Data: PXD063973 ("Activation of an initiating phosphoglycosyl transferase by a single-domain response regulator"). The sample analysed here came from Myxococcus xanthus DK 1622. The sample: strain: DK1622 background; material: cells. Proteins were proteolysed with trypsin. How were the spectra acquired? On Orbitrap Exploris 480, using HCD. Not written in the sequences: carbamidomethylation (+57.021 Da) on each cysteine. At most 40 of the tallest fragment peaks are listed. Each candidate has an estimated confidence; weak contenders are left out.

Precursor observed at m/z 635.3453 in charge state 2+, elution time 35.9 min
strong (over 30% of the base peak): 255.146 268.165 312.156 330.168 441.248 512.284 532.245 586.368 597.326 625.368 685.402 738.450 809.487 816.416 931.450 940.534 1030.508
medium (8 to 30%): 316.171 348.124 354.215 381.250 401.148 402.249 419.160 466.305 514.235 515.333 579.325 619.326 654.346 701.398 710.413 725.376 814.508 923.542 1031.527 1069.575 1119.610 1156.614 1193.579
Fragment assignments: 255.146 [y2], 312.156 [b3-H2O], 316.171 [internal MAL], 330.168 [b3], 348.124 [internal SEM], 354.215 [y3], 419.160 [internal SEMA], 441.248 [y4], 512.284 [y5], 514.235 [b5-H2O], 532.245 [b5], 625.368 [y6], 738.450 [y7], 809.487 [y8], 940.534 [y9], 1069.575 [y10], 1156.614 [y11]
Top hit: LSEMALLASVVH, 0.99
Formula: C56H96N14O17S
Mass error: -3.0 ppm
Bond coverage: 10 of 11
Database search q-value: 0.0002